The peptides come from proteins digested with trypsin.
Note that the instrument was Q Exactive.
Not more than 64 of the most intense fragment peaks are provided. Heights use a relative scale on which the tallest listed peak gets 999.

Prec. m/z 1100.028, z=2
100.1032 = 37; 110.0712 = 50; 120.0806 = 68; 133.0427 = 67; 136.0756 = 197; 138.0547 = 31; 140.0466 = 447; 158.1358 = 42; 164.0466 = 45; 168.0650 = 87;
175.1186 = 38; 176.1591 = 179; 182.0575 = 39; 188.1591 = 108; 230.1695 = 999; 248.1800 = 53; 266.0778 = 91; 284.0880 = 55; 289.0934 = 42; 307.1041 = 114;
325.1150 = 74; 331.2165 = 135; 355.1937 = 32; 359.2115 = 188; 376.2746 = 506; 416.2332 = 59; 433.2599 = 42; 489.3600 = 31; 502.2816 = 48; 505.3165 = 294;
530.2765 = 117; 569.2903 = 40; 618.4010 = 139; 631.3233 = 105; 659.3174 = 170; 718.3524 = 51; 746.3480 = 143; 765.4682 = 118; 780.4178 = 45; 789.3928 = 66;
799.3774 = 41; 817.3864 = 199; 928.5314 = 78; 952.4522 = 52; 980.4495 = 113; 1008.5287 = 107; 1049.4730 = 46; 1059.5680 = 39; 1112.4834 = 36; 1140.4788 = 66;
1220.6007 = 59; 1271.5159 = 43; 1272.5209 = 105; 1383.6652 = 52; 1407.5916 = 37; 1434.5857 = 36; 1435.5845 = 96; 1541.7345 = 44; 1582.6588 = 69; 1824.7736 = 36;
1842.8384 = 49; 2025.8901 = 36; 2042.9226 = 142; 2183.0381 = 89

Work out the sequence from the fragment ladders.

The 2+ precursor ion, m/z 1100.028, has neutral mass 2198.041 Da.

y ions, from the C-terminus, starting at water plus a proton (19.018):
y1 376.2746: +357.2568 = K(+229.16)
y2 505.3165: +129.0419 = E
y3 618.4010: +113.0845 = L/I
y4 765.4682: +147.0672 = F
y5 928.5314: +163.0632 = Y
y6 1059.5680: +131.0366 = M
From the final y ion to the full peptide (MH+): 1139.48 = residues left unassigned

b ions in order from the N-terminus, measured from a proton (1.007):
b1 359.2115: +358.2042 = E with the terminal +229.16
b2 416.2332: +57.0217 = G
b3 530.2765: +114.0433 = N
b4 659.3174: +129.0409 = E
b5 746.3480: +87.0306 = S
b6 817.3864: +71.0384 = A
b7 980.4495: +163.0631 = Y
b8 1140.4788: +160.0293 = C(+57.02)
b9 1271.5159: +131.0371 = M
b10 1434.5857: +163.0698 = Y

It matches [TMT6plex]-EGNESAYC[Carbamidomethyl]MYFIEK[TMT6plex], which is 2198.043 Da by calculation. The masses do not tell L from I, so that choice is not read from the ladders.

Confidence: firm, 99%
Explained peaks:
y(1): 376.2746
y(2): 505.3165
y(3): 618.4010
y(4): 765.4682
y(5): 928.5314
y(6): 1059.5680
b(1): 359.2115
b(2): 416.2332
b(3): 530.2765
b(4): 659.3174
b(5): 746.3480
b(6): 817.3864
b(7): 980.4495
b(8): 1140.4788
b(9): 1271.5159
b(10): 1434.5857
y(9)-H2O++: 718.3524
b(6)-H2O: 799.3774
a(1): 331.2165
a(3): 502.2816
a(4): 631.3233
a(6): 789.3928
a(7): 952.4522
a(8): 1112.4834
imm(F): 120.0806
imm(C(cam)): 133.0427
imm(Y): 136.0756
whole tag: 230.1695